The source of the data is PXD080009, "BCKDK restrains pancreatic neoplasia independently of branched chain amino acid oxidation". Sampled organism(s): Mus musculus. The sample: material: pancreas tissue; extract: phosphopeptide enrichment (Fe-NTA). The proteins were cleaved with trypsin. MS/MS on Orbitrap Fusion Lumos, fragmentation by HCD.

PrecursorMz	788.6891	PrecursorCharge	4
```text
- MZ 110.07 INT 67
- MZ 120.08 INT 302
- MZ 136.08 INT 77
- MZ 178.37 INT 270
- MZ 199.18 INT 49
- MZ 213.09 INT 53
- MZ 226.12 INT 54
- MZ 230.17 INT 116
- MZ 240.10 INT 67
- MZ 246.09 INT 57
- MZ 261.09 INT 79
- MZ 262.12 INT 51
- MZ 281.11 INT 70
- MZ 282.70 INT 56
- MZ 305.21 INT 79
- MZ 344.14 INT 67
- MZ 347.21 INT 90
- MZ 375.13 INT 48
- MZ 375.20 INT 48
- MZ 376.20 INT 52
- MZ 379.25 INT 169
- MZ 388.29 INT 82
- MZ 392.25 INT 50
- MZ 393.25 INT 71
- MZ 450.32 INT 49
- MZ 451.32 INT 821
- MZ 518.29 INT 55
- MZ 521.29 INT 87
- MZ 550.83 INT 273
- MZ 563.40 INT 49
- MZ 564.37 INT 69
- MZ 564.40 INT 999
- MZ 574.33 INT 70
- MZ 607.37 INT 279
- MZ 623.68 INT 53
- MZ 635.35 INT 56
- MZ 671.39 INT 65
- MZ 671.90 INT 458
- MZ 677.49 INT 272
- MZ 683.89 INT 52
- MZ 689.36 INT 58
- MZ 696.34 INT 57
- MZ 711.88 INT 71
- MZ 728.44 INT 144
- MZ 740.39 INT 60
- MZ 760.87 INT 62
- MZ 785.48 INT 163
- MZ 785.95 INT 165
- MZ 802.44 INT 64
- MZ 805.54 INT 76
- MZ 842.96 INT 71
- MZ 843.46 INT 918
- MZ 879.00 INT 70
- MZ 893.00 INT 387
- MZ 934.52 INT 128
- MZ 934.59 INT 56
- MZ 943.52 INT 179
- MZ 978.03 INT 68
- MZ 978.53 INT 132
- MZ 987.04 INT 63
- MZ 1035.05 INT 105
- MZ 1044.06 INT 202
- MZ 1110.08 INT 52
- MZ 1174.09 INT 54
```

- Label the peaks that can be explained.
  120.08,immonium F
246.09,int. NM
261.09,int. ME
282.70,y2^2+
305.21,tag ion
344.14,int. LDD
375.13,int. NME
392.25,b1
451.32,y1
521.29,b2
550.83,b4^2+
564.40,y2
607.37,b5^2+
671.90,b6^2+
677.49,y3
728.44,b7^2+
785.95,b8^2+
805.54,y4
843.46,b9^2+
893.00,b10^2+
934.52,b11-H2O^2+
934.59,y5
943.52,b11^2+
978.03,b12-H2O^2+
978.53,b12-NH3^2+
987.04,b12^2+
1035.05,b13-H2O^2+
1044.06,b13^2+
1174.09,b15^2+

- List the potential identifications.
  [+304.2071]-SEFK[+304.2071]LELDDVTSNMEQIIK[+304.2071], confident, 99%

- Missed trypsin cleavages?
  Missed sites: 1, after K4.

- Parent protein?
  Myosin-6 (Myh6, Q02566), residues 1224 to 1242 (other genes whose proteins hold it: 1).

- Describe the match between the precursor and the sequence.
  Calculation gives m/z 788.6899, hence an error of -1.0 ppm.